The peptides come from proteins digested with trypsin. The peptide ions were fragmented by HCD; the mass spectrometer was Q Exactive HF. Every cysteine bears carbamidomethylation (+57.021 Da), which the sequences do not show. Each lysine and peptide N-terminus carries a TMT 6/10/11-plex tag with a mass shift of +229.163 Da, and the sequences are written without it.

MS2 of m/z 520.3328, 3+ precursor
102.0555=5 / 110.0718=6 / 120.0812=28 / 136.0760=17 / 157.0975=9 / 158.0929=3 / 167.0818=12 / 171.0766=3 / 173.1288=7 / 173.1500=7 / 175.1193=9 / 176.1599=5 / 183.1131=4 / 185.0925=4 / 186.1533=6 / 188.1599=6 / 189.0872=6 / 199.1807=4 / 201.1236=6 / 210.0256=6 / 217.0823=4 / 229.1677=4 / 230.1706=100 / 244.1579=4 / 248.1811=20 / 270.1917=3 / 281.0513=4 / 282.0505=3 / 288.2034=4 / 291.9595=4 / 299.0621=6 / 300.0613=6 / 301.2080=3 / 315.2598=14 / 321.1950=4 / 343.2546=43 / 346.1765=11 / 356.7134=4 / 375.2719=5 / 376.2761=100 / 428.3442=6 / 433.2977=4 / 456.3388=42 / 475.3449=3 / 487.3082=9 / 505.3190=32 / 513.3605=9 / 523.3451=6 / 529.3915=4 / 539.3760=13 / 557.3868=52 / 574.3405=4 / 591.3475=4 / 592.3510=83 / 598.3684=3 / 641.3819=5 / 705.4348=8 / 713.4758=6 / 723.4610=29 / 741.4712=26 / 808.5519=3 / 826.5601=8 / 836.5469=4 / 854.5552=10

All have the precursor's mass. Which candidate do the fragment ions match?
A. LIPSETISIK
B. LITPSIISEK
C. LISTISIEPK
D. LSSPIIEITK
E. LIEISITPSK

The answer is B, LITPSIISEK. Matched b and y fragment ions: 3 for A, 9 for B, 3 for C, 2 for D and 3 for E.

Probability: 0.99
Ion assignments: 376.2761 = y1, 230.1706 = whole tag, 592.3510 = y3, 557.3868 = b3, 343.2546 = b1, 456.3388 = b2, 505.3190 = y2, 723.4610 = b5-H2O, 741.4712 = b5, 315.2598 = a1, 539.3760 = b3-H2O, 167.0818 = internal-PS-H2O, 854.5552 = b6, 157.0975 = internal-PS-CO, 487.3082 = y2-H2O, 705.4348 = y4, 826.5601 = a6, 173.1288 = internal-SI-CO, 428.3442 = a2, 201.1236 = internal-SI, 189.0872 = internal-SE-CO, 713.4758 = a5, 102.0555 = Imm-E, 185.0925 = internal-PS, 574.3405 = y3-H2O, 836.5469 = b6-H2O, 244.1579 = y2-H2O²⁺, 183.1131 = internal-SI-H2O, 529.3915 = a3, 217.0823 = internal-SE